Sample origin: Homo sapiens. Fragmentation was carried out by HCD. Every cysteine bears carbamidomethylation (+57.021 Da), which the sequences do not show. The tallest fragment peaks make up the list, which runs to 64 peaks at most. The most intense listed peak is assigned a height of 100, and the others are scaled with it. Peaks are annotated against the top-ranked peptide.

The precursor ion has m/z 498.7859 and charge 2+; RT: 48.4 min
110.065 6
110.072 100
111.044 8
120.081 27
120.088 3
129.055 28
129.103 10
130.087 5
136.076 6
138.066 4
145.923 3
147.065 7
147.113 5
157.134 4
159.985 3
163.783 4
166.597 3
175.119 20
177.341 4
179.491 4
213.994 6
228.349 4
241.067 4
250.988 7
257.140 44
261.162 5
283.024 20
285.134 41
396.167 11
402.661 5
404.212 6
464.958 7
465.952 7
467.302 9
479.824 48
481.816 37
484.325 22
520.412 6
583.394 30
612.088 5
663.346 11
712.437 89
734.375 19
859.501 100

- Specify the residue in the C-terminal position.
  Arginine, R.

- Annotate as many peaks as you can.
  175.119	y1 +R
484.325	y4 +PVL
583.394	y5 +V
712.437	y6 +E
859.501	y7 +F
285.134	b2 +HF
467.302	y4-NH3
396.167	b3-H2O
257.140	a2
110.072	Imm-H
120.081	Imm-F

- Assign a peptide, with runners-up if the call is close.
  HFEVPVLR, 0.99